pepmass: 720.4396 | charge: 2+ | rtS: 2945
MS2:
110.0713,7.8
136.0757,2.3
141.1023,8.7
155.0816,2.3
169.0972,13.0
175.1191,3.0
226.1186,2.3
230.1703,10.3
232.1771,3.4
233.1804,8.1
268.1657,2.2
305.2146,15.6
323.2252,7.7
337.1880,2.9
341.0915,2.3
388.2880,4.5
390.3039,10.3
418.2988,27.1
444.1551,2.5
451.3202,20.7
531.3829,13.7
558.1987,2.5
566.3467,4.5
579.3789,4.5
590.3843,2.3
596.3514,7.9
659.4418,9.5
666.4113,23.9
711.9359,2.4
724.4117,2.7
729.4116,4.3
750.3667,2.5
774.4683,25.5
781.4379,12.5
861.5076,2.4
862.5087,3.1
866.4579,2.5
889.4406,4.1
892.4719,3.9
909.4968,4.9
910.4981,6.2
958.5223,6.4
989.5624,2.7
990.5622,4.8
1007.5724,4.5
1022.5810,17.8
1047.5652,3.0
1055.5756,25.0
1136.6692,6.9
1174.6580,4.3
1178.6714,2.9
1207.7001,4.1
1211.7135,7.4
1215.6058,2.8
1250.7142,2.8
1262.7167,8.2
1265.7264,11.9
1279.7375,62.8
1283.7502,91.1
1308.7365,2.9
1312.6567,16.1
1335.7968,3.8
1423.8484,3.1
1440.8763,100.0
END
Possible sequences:
  [+304.2071]-LLQDSQK[+304.2071] (0.99)
PTMs: a TMTpro tag on the N-terminus and a TMTpro tag on K7 | Formula: C51[13C]14H112N12[15N]4O19 | Monoisotopic mass: 1438.8641 Da | Precursor mass error: +0.4 ppm | Share of listed intensity explained: 28% | Bond coverage: 6 of 6 | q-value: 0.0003 | Source protein: Unconventional myosin-XVIIIa (Myo18a, A0A8I6A163) | Protein positions: 985-991 | Taxon: Rattus norvegicus
Ions assigned: 418.2988 b1, 774.4683 b4, 666.4113 y3, 451.3202 y1, 1022.5810 y6, 305.2146 intact tag, 531.3829 b2, 781.4379 y4, 390.3039 a1, 659.4418 b3, 909.4968 y5, 579.3789 y2, 892.4719 y5-17, 989.5624 b6, 861.5076 b5

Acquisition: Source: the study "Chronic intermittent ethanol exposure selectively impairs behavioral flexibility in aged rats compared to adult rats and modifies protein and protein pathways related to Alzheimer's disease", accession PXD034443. The biological material was derived from Rattus norvegicus. Sample details: material: hippocampus; time: aged (70 weeks old at start); tmt mix: ethanol gavage and water gavage rats; fraction: 9. Enzyme used for proteolysis: trypsin. Instrument of acquisition: Q Exactive HF.